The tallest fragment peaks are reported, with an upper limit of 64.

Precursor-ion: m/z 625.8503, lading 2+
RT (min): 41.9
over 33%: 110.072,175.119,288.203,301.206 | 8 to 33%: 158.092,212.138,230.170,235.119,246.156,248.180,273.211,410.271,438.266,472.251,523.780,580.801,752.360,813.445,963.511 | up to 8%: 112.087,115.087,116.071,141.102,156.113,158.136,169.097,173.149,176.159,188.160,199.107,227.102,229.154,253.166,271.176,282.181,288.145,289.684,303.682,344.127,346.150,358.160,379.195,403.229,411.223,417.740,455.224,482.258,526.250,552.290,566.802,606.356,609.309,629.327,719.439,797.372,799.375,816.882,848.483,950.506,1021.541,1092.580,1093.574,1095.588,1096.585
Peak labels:
y1 +R: 175.12
y2 +L: 288.20
y3 +D: 403.23
y7: 813.45
y8 +H: 950.51
b1 +(+229.16)-A: 301.21
b2 +H: 438.27
b4 +PA: 606.36
b4(2+): 303.68
b5 +L: 719.44
b6 +E: 848.48
b7 +D: 963.51
b7(2+): 482.26
y1-17: 158.09
y2-17: 271.18
a1: 273.21
a2: 410.27
internal PA-28: 141.10
internal PA: 169.10
internal HP: 235.12
internal PAL: 282.18
internal LED: 358.16
internal PALE: 411.22
internal PALED: 526.25
H immonium: 110.07
R-17 immonium: 112.09
cleaved tag: 230.17
Candidate: (+229.16)-AHPALEDLR
P(correct): 99%
Mods: a TMT 6/10/11-plex tag on the N-terminus | Calculated monoisotopic mass: 1249.6982 Da | Precursor error: -9.7 ppm | Explained intensity: 65%

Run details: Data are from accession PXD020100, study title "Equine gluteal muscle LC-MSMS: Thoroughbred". The sample was obtained from Equus caballus. The study asks which muscle proteins and pathways underlie susceptibility to recurrent exertional rhabdomyolysis in Thoroughbred racehorses. Gluteus medius biopsies from race-trained mares taken after exercise were compared between healthy controls and RER-susceptible horses (between episodes) by TMT-labelled quantitative proteomics; dantrolene-treated susceptible horses were studied by RNA-seq. The single deposited run is a merged TMT11 multiplex containing all samples. The sample: strain: Thoroughbred; material: gluteus medius muscle; mixed groups: 5 RER-susceptible and 5 control horses in one TMT11 multiplex. Peptides were generated by digestion with trypsin. Spectra were acquired on Q Exactive HF.